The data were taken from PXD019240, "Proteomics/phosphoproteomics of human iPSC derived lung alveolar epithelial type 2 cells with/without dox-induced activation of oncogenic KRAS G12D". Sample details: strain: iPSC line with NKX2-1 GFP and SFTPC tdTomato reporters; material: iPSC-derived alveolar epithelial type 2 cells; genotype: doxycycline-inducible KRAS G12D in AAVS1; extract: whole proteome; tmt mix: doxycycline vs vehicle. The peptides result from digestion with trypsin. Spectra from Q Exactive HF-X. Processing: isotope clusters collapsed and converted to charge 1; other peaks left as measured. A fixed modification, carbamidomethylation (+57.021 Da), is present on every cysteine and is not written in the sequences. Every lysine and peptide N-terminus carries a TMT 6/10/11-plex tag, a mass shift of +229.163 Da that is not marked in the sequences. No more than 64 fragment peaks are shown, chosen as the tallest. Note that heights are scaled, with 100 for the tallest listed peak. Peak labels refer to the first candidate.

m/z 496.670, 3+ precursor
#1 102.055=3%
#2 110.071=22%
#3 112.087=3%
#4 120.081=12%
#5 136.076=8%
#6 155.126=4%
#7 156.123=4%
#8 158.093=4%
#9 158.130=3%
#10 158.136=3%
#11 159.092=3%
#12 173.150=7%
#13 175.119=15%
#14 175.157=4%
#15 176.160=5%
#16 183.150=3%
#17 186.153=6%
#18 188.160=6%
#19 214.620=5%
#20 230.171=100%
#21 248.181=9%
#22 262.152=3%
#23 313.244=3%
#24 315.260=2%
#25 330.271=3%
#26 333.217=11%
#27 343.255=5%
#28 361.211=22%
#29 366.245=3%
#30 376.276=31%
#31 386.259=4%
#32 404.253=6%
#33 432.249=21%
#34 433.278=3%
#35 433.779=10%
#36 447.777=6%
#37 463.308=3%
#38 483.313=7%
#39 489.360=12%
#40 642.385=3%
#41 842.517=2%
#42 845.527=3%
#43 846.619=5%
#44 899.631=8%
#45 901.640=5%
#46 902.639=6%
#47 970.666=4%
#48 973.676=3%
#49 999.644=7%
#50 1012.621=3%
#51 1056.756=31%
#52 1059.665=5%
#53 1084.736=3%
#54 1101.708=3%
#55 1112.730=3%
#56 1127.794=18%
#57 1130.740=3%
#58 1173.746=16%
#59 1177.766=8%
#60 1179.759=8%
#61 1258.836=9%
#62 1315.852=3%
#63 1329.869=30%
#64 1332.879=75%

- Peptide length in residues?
  Its length is 7 residues.

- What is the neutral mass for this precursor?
  Computed: 1486.988 Da. Method: (m/z − 1.00728) × 3.

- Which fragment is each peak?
  376.28: y1, 489.36: y2, 846.62: y3, 1056.76: y5, 1127.79: y6, 361.21: b1, 432.25: b2, 642.39: b4, 999.64: b5, 1112.73: b6, 333.22: a1, 404.25: a2, 1084.74: a6, 230.17: whole tag

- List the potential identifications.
  MAPLKIK, 0.98

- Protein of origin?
  Chromodomain-helicase-DNA-binding protein 3 (CHD3, Q12873), residues 289 to 295.

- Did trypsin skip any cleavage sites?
  1, located after K5.

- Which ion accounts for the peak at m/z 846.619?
  Assignment for m/z 846.619: y3, i.e. the last 3 residues (KIK), charge 1+.

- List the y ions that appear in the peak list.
  y1, y2, y3, y5 and y6.